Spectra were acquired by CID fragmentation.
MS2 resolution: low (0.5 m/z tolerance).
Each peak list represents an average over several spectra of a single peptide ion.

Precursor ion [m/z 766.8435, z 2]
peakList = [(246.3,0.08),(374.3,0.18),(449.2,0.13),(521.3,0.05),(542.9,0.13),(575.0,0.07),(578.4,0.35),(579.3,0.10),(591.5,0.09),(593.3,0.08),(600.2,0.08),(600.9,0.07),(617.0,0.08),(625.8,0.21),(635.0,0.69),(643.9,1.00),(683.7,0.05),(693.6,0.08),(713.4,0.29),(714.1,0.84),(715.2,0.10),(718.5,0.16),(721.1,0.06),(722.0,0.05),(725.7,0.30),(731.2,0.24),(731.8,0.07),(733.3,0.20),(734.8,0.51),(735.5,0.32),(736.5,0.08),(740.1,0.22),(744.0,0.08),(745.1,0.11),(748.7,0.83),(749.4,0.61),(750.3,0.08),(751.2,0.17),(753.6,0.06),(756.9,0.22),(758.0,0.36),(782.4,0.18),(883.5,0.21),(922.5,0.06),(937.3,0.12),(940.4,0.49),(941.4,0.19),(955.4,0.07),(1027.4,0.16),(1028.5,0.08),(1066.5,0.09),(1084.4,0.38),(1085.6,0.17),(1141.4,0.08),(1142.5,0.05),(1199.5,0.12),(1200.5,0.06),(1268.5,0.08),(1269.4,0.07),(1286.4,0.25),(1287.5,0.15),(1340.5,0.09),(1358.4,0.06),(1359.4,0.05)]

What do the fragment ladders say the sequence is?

With a charge of 2+, the precursor at m/z 766.8435 amounts to 1531.672 Da as a neutral molecule.

y series, C-terminal end first, starting from the mass of water plus a proton (19.018):
y2 246.3: +227.3 = a gap that may be A + R, or K/Q + V, or L/I + N (this step gives no order)
y3 374.3: +128.0 = K/Q
y4 521.3: +147.0 = F
y5 578.4: +57.1 = G
y6 725.7: +147.3 = a mass that would fit F, or M(+15.99)
y7 782.4: +56.7 = G
y8 883.5: +101.1 = T
y9 940.4: +56.9 = G
y10 1027.4: +87.0 = S
y11 1084.4: +57.0 = G
y12 1199.5: +115.1 = D
y13 1286.4: +86.9 = S
Beyond the last y ion, up to the whole peptide (MH+): 246.3 = a gap that may be D + M, or F + V, or M(+15.99) + V (this step gives no order)

b series, read from the N-terminus, starting from a proton (1.007):
b(n) 449.2: +448.2 = an unassigned stretch
b(n) 593.3: +144.1 = a gap that may be G + S (this step gives no order)
b(n) 751.2: +157.9 = a gap that may be A + S, or G + T (this step gives no order)
b(n) 955.4: +204.2 = a gap that may be C + T, or F + G, or G + M(+15.99) (this step gives no order)
b(n) 1358.4: +403.0 = an unassigned stretch
Between the last b ion and the whole peptide (MH+ - H2O): 156.3 = R

Given the precursor mass, the b ion at 1358.4 and the y ion at 246.3 break bonds that are 71.0 apart: A

Putting the steps together: [246.3]SDGSGTG[147.3]GF(K/Q)AR. This is not a full sequence.

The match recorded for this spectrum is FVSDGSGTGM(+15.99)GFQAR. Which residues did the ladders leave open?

246.3 = FV (calculated 246.137)
147.3 = M(+15.99) (calculated 147.035)
Total: 1531.673 Da calculated, 1531.672 Da from the precursor.

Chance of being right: 99%
Fragment assignments:
246.3  y(2)
374.3  y(3)
449.2  b(4)
521.3  y(4)
542.9  y(11)++
578.4  y(5)
579.3  y(5) isotope
591.5  y(12)-H2O++
593.3  b(6)
600.2  y(12)++
635.0  y(13)-H2O++
643.9  y(13)++
693.6  y(14)++
725.7  y(6)
733.3  b(8)-H2O
751.2  b(8)
758.0  precursor-H2O++
782.4  y(7)
883.5  y(8)
922.5  y(9)-H2O
937.3  b(10)-H2O
940.4  y(9)
941.4  y(9) isotope
955.4  b(10)
1027.4  y(10)
1028.5  y(10) isotope
1066.5  y(11)-H2O
1084.4  y(11)
1085.6  y(11) isotope
1141.4  b(12)-H2O
1142.5  b(12)-H2O isotope
1199.5  y(12)
1200.5  y(12) isotope
1268.5  y(13)-H2O
1269.4  y(13)-H2O isotope
1286.4  y(13)
1340.5  b(14)-H2O
1358.4  b(14)
1359.4  b(14) isotope